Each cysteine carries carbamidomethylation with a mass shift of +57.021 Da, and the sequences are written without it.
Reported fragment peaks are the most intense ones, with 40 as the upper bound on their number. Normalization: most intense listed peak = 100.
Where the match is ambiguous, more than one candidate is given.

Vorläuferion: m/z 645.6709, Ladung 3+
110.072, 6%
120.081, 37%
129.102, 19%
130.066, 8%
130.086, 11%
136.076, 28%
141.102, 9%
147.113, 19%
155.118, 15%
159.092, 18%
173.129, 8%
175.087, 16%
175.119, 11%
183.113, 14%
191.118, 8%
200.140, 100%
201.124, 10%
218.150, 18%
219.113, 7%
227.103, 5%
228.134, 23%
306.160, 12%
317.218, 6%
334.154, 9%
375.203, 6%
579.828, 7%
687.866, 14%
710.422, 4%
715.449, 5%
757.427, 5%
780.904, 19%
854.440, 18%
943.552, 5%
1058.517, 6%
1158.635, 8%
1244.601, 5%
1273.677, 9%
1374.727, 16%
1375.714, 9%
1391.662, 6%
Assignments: none made
Leading candidate: unidentified
Observed mass: 1933.991 Da

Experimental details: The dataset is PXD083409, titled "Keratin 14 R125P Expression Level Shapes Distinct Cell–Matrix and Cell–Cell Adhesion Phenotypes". Sample origin: Homo sapiens. Experimental condition: material: integrin adhesion complexes from keratinocytes; time: 72 h culture; extract: DTBP-crosslinked integrin adhesion complex isolation, in-gel trypsin digestion. Enzyme used for proteolysis: trypsin. Tandem mass spectra were obtained on Q Exactive HF.